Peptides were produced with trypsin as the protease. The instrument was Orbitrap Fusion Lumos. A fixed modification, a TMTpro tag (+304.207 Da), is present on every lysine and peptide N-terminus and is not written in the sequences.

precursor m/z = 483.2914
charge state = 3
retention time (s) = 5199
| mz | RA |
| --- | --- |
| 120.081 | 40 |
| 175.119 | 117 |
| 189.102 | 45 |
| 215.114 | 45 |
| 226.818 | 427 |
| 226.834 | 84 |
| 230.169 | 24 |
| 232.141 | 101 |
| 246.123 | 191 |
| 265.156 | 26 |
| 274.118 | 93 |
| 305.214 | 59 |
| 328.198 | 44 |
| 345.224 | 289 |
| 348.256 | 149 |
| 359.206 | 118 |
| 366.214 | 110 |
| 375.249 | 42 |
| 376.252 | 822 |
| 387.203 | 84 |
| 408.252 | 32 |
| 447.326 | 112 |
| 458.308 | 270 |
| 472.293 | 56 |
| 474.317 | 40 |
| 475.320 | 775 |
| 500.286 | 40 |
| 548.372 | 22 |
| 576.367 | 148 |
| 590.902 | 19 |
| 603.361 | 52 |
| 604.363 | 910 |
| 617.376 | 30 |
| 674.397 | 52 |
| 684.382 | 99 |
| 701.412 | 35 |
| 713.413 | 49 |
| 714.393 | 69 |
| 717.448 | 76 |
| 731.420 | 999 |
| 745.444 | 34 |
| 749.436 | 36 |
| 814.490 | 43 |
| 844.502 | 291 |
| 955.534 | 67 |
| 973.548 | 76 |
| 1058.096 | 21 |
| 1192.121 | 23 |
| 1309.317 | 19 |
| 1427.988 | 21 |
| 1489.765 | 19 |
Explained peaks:
  120.081 immonium F
  175.119 y1
  215.114 y2-NH3
  232.141 y2
  274.118 int(GS(-h2o)F)
  305.214 tag ion
  328.198 y3-NH3
  345.224 y3
  348.256 a1
  366.214 y7^2
  376.252 b1
  387.203 int(IGS(-h2o)F)
  447.326 a2
  458.308 y4
  475.320 b2
  576.367 a3
  604.363 b3
  674.397 y6
  713.413 y7-H2O
  714.393 y7-NH3
  717.448 b4
  731.420 y7
  844.502 y8
  955.534 y9-H2O
  973.548 y9
Candidate: AVEIGS(-h2o)FLLGR
Probability correct: 0.85
Modifications: dehydration on S6; Formula: C61[13C]7H111N15[15N]2O17; Share of listed intensity explained: 79%; Cleavages seen: 9 of 10; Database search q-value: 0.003; Observed mass: 1446.852 Da; Order taken from the database: S6-F7